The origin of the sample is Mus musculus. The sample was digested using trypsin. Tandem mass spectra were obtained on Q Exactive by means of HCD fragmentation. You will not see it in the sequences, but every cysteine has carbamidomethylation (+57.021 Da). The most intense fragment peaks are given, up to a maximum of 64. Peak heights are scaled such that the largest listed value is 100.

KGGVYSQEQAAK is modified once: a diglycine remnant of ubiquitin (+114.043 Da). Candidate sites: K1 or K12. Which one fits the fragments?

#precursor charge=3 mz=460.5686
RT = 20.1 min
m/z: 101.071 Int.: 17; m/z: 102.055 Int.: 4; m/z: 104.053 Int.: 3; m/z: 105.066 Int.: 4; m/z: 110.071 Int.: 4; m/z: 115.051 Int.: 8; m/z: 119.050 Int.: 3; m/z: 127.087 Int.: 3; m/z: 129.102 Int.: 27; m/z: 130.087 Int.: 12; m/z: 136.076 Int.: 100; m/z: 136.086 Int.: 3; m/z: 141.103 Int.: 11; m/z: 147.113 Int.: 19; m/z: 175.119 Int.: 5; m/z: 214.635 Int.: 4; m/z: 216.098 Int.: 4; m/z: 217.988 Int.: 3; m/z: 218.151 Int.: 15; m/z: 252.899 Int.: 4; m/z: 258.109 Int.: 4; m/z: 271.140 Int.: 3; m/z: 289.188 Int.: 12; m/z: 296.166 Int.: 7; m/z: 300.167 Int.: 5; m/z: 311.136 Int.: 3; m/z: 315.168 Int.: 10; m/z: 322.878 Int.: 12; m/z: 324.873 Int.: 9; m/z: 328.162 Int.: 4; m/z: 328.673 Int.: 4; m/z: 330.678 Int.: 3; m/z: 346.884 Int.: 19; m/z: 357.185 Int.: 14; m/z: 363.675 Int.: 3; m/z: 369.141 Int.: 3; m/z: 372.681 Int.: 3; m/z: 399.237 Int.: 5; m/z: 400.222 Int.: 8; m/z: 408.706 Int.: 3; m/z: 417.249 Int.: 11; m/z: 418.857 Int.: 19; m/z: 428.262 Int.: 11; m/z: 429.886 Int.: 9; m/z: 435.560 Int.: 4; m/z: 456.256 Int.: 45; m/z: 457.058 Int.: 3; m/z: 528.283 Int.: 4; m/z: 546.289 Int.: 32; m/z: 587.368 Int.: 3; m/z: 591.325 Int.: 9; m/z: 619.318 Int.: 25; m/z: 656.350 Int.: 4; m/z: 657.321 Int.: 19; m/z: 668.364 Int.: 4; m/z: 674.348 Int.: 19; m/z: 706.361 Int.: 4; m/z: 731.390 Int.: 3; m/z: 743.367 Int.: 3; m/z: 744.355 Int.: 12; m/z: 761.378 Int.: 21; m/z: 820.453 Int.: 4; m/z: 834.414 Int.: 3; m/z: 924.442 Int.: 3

The assignment to K1 agrees with b_4 at 456.256, y_5 at 546.289 and b_5 at 619.318, while the assignment to K12 does not. The peptide is K(+114.04)GGVYSQEQAAK, with the modification on K1.

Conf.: 99%
Assigned peaks: y_1 at 147.113; y_2 at 218.151; y_3 at 289.188; y_4 at 417.249; y_5 at 546.289; y_6 at 674.348; y_7 at 761.378; y_8 at 924.442; b_2 at 300.167; b_3 at 357.185; b_4 at 456.256; b_5 at 619.318; b_6 at 706.361; b_7 at 834.414; y_1-H2O at 129.102; y_1-NH3 at 130.087; y_4-H2O at 399.237; y_4-NH3 at 400.222; y_5-H2O at 528.283; y_6-NH3 at 657.321; y_6-H2O^2+ at 328.673; y_7-H2O at 743.367; y_7-NH3 at 744.355; y_7-NH3^2+ at 372.681; b_7-H2O^2+ at 408.706; a_4 at 428.262; a_5 at 591.325; int GG at 115.051; int SQ at 216.098; int QE at 258.109; int QAA at 271.140; Q immonium at 101.071; E immonium at 102.055; Y immonium at 136.076